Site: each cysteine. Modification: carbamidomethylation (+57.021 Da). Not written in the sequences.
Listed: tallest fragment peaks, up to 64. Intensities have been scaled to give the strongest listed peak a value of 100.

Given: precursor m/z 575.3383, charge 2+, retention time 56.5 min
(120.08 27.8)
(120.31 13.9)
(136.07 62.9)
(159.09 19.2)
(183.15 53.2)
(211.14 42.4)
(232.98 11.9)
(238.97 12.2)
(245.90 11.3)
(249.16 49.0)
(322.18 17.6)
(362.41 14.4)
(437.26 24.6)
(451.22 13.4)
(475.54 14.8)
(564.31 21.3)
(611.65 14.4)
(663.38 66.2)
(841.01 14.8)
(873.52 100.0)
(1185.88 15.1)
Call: IYPIVLEFR [0.99]
Modified residues: none
Elemental formula: C57H88N12O13
Matched intensity: 77%
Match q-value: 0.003
Protein: TATA box-binding protein-like 1 (tlf-1, B2D6P4)
Labelled peaks: 873.52 y7, 663.38 y5, 136.07 immonium Y, 183.15 int(PI-CO), 249.16 a2, 211.14 int(PI), 120.08 immonium F, 437.26 y7^2, 564.31 y4, 322.18 y2, 451.22 y3

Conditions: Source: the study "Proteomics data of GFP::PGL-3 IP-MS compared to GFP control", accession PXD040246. The material is from Caenorhabditis elegans. Digestion enzyme: trypsin. Mass spectrometer: Orbitrap Exploris 480. Fragmentation method: HCD.